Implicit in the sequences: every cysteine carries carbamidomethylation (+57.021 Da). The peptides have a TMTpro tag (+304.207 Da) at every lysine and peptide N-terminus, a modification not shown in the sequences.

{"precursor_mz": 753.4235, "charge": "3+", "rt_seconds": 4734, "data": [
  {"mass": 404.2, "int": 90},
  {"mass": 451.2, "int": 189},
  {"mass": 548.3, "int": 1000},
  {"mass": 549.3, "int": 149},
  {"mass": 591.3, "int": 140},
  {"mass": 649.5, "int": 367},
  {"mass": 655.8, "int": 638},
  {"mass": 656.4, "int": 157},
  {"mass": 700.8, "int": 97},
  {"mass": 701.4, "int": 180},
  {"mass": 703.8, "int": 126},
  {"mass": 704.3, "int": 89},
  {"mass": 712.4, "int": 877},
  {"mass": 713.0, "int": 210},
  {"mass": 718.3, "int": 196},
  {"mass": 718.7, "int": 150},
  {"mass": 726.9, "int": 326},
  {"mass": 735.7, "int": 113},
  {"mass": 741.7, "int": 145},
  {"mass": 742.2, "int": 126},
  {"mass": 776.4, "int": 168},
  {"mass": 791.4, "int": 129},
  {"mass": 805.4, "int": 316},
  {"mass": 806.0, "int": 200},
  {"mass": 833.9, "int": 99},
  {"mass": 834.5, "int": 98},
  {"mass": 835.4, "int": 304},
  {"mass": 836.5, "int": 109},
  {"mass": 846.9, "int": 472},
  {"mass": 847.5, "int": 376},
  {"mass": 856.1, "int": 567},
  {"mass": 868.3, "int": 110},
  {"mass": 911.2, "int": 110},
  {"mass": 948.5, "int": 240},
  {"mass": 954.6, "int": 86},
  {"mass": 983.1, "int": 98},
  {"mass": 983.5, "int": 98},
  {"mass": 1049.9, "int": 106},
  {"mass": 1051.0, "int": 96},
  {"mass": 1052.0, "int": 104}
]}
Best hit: VVWSPGNHELWTPK 99%
Modified residues: only the fixed ones; Explained intensity: 62%; Bond coverage: 8 of 13; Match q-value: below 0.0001; Source protein: Putative SimX4-like protein (KY5_6983, A0A291QJW6); Protein's organism: Streptomyces formicae
Interpreted peaks: 404.2 = b1; 451.2 = y1; 548.3 = y2; 549.3 = y2 M+1; 591.3 = b8^2; 649.5 = y3; 655.8 = b9^2; 712.4 = b10^2; 741.7 = y10^2; 776.4 = b4; 805.4 = b11^2; 835.4 = y4; 836.5 = y4 M+1; 846.9 = b12-18^2; 856.1 = b12^2; 948.5 = y5

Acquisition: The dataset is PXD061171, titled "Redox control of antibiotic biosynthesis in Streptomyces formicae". Sample source (organism): Streptomyces formicae. Proteolysis was carried out with trypsin. Instrument and fragmentation method: Orbitrap Eclipse, CID. MS2 resolution: low (0.5 m/z tolerance).